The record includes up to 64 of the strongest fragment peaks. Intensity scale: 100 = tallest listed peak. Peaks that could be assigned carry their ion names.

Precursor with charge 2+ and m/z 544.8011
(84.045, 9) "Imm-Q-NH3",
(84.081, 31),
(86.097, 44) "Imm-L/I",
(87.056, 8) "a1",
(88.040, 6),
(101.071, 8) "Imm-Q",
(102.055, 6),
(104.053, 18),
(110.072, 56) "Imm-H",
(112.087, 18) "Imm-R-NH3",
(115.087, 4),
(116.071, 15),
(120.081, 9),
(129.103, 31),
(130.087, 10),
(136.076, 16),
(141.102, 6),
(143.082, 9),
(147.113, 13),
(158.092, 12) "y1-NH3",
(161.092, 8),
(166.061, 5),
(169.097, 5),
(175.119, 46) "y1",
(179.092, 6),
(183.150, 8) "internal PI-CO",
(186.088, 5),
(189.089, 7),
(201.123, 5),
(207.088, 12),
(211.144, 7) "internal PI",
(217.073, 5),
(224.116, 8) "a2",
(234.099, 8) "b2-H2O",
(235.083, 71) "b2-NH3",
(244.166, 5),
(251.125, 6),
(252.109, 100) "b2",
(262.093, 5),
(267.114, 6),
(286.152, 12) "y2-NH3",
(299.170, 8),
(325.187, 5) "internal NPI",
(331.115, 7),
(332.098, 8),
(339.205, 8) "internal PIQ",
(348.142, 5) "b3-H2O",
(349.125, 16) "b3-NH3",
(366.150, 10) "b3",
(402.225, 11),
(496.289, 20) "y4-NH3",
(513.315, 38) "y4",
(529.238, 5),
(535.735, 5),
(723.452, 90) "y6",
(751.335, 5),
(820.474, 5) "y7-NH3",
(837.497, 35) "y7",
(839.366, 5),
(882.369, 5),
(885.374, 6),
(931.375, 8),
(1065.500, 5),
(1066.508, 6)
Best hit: NHNPIPIQR
Certainty: high, 99%
PTMs: none | Chemical formula: C47H77N17O13 | Monoisotopic mass: 1087.5887 Da | Precursor error: -0.9 ppm | Explained intensity: 66% | Cleavages seen: 4 of 8 | Species: Plasmodium falciparum | Precursor neutral mass: 1087.588 Da | Stretches of unproven order: N1-H2, P4-I5, P6-Q8

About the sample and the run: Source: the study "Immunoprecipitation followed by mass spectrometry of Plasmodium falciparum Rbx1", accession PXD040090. Sample: Plasmodium falciparum 3D7. Interaction partners of the Plasmodium falciparum RING-box protein Rbx1 were identified by Myc-Trap immunoprecipitation from parasites episomally expressing myc-tagged PfRbx1. Wild type D10 parasites processed the same way served as the control, with three experiments each. Experimental condition: genotype: episomal PfRbx1-myc expression; treatment: Myc-Trap immunoprecipitation; extract: anti-Myc immunoprecipitate eluate. Digestion: trypsin. The instrument was Q Exactive HF, and the fragmentation method was HCD.